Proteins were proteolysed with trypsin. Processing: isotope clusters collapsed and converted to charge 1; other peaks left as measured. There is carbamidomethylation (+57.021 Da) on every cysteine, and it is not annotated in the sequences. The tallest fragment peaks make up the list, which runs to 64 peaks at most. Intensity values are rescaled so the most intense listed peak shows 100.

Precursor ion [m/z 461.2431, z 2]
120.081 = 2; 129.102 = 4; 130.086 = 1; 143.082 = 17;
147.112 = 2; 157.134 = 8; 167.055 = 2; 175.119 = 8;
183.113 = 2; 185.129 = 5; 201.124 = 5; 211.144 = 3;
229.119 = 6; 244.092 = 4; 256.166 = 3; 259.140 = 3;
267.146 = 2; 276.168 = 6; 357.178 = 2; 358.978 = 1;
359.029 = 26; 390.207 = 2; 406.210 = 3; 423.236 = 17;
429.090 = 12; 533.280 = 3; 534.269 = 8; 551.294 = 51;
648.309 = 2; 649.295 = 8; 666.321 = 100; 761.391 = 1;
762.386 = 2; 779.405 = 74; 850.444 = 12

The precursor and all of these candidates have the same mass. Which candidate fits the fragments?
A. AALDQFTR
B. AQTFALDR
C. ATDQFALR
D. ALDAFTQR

Answer: A
Match counts for b and y ions: 10 for A, 2 for B, 2 for C and 4 for D.

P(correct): 99%
Peak assignments: 120.081 imm F, 143.082 b2, 157.134 internal AL-CO, 175.119 y1, 185.129 internal AL, 201.124 internal LD-CO, 229.119 internal LD, 244.092 internal DQ, 256.166 b3, 259.140 y2-NH3, 267.146 y4-H2O++, 276.168 y2, 357.178 internal LDQ, 390.207 y6++, 406.210 y3-NH3, 423.236 y3, 533.280 y4-H2O, 534.269 y4-NH3, 551.294 y4, 648.309 y5-H2O, 649.295 y5-NH3, 666.321 y5, 761.391 y6-H2O, 762.386 y6-NH3, 779.405 y6, 850.444 y7